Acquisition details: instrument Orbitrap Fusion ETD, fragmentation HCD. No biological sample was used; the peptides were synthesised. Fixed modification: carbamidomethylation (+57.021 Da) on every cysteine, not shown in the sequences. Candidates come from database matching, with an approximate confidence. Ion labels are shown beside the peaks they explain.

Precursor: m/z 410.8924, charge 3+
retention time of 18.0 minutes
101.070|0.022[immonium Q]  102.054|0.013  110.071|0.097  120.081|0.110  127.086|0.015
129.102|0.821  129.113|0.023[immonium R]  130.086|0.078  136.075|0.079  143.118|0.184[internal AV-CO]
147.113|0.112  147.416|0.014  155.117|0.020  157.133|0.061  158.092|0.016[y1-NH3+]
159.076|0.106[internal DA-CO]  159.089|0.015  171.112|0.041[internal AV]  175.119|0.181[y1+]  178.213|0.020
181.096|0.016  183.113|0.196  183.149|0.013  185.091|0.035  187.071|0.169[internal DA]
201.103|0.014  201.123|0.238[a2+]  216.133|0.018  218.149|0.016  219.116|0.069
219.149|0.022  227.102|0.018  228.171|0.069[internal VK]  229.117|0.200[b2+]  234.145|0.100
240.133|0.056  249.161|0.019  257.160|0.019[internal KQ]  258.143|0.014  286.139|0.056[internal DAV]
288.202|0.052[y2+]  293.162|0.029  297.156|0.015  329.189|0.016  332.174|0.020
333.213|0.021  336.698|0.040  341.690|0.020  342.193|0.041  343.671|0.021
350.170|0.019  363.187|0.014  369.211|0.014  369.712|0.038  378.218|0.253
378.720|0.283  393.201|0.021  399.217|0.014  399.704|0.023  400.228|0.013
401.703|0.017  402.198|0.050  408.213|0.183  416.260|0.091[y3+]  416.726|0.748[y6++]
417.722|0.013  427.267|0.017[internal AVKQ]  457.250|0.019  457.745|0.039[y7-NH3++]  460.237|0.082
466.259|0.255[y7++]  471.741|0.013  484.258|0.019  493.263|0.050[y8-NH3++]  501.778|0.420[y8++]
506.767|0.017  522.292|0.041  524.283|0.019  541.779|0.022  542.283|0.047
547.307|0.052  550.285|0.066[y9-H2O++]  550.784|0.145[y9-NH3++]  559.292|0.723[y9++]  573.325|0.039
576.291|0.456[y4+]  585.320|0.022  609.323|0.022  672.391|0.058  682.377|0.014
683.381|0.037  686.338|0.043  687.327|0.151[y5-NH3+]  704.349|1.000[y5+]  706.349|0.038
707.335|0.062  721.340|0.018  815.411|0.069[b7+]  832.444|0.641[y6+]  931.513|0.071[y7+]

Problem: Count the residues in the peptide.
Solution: Length: 10 residues.

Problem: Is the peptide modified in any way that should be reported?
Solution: Nope.

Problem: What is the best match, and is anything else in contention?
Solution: {"LDAVKQCQIR": 0.99}

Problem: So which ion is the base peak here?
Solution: m/z 704.349 is due to y5+, that is, the last 5 residues (QCQIR), charge 1+.

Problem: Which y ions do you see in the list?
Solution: y1, y2, y3, y4, y5, y6, y7, y8 and y9.

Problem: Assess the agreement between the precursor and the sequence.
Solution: The error is +0.3 ppm, given a calculated m/z of 410.8923.

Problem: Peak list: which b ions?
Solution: b2 and b7.